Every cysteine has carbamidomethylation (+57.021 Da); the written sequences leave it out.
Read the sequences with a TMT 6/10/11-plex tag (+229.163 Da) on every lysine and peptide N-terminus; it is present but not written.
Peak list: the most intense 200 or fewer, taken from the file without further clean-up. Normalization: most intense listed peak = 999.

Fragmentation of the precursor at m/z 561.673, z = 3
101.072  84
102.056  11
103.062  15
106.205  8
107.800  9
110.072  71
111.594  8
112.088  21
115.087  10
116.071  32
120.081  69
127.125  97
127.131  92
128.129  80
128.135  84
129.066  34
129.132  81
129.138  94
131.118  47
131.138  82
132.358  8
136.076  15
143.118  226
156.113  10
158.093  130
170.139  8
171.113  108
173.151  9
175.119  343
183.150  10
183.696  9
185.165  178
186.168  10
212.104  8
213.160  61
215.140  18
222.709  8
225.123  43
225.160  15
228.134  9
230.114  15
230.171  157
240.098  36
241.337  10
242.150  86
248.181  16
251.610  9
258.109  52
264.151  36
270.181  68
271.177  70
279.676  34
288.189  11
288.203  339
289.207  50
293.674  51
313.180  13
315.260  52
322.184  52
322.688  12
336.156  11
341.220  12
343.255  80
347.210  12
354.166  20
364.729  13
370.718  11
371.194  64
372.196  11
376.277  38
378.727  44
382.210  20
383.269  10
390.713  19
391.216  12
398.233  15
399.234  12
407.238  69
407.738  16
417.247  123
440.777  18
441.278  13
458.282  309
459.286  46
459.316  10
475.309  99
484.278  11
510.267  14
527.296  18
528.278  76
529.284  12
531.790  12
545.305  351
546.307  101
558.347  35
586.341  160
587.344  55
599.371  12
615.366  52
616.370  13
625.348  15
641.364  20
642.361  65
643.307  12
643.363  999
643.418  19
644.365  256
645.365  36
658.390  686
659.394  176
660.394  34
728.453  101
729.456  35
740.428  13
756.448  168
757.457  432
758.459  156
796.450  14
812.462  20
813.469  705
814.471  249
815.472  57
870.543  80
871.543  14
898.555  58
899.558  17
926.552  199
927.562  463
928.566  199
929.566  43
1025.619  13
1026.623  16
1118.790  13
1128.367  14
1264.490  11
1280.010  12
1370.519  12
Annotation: 175.12: y1+ +R; 288.20: y2+ +L; 417.25: y3+ +E; 545.31: y4+ +Q; 658.39: y5+ +L; 757.46: y6+ +V; 870.54: y7+ +L; 927.56: y8+ +G; 343.26: b1+ +L; 458.28: b2+ +D; 586.34: b3+ +Q; 643.36: b4+ +G; 756.45: b5+ +I; 813.47: b6+ +G; 926.55: b7+ +L; 1025.62: b8+ +V; 158.09: y1-NH3+; 271.18: y2-NH3+; 399.23: y3-H2O+; 527.30: y4-H2O+; 528.28: y4-NH3+; 264.15: y4-H2O++; 641.36: y5-NH3+; 740.43: y6-NH3+; 370.72: y6-NH3++; 625.35: b4-H2O+; 796.45: b6-NH3+; 315.26: a1+; 558.35: a3+; 615.37: a4+; 728.45: a5+; 898.56: a7+; 143.12: GI-CO internal; 171.11: GI internal; 185.17: LV-CO internal; 213.16: LV internal; 228.13: GIG internal; 230.11: QE-CO internal; 240.10: QE-H2O internal; 242.15: LQ internal; 258.11: QE internal; 270.18: GLV internal; 341.22: VLQ internal; 371.19: LQE internal; 383.27: IGLV internal; 484.28: LQEL internal; 101.07: immonium Q; 102.06: immonium E; 112.09: immonium R-NH3; 230.17: tag ion; 127.13: reporter; 127.13: reporter; 128.13: reporter; 128.14: reporter; 129.13: reporter; 129.14: reporter; 131.14: reporter; 186.17: LV-CO internal 13C; 289.21: y2+ 13C; 372.20: LQE internal 13C; 459.29: b2+ 13C; 529.28: y4-NH3+ 13C; 546.31: y4+ 13C; 587.34: b3+ 13C; 616.37: a4+ 13C; 644.37: b4+ 13C; 645.37: b4+ 13C2; 659.39: y5+ 13C; 660.39: y5+ 13C2; 729.46: a5+ 13C; 758.46: y6+ 13C; 814.47: b6+ 13C; 815.47: b6+ 13C2; 871.54: y7+ 13C; 899.56: a7+ 13C; 928.57: y8+ 13C; 929.57: y8+ 13C2; 1026.62: b8+ 13C
What it could be:
1) LDQGIGLVLQELR [0.99]
Modifications: only the fixed ones; Calculated mass: 1681.9930 Da; Cleavages seen: 12 of 12; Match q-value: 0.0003; Organism: Oreochromis niloticus; Measured neutral mass: 1681.997 Da

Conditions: Sample origin: Oreochromis niloticus niloticus. Proteins were digested with trypsin. Which instrument and fragmentation? Q Exactive and HCD.